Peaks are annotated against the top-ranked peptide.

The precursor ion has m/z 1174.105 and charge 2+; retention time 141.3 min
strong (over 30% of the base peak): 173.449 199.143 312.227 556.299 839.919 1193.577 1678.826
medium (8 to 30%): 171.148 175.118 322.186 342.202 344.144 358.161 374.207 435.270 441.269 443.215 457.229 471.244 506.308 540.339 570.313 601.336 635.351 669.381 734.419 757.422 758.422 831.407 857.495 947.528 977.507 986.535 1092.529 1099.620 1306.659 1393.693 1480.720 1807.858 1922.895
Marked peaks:
175.118: y1
322.186: y2
435.270: y3
506.308: y4
635.351: y5
734.419: y6
977.507: y8
1092.529: y9
1193.577: y10
1306.659: y11
1393.693: y12
1480.720: y13
1678.826: y15
839.919: y15^2
1807.858: y16
1922.895: y17
199.143: b2
312.227: b3
540.339: b5
669.381: b6
831.407: y15-17^2
171.148: a2
342.202: internal ILD
358.161: internal LDE
441.269: internal VILD
471.244: internal ILDE
Best hit: VVILDEPTSSLTDNEVEALFR
Confidence in the match: 99%
Modified residues: none
Molecular formula: C103H167N25O37
Calculated monoisotopic mass: 2346.1955 Da
Matched intensity: 72%
Backbone bonds with an ion: 17 of 20
Protein: Ribose/galactose/methyl galactoside import ATP-binding protein (CLOSTASPAR_03033, C0D196)
Protein positions: 98-118
Protein's organism: [Clostridium] asparagiforme
Measured neutral mass: 2346.195 Da
Residues the ladder does not order: P7-T8, N14-E15

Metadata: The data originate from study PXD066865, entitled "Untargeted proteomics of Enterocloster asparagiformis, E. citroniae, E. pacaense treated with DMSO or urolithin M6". Recorded for this sample: material: cell lysate; treatment: vehicle (DMSO); time: 4 h. The sample was digested using trypsin. The mass spectrometer used for acquisition was Orbitrap Fusion.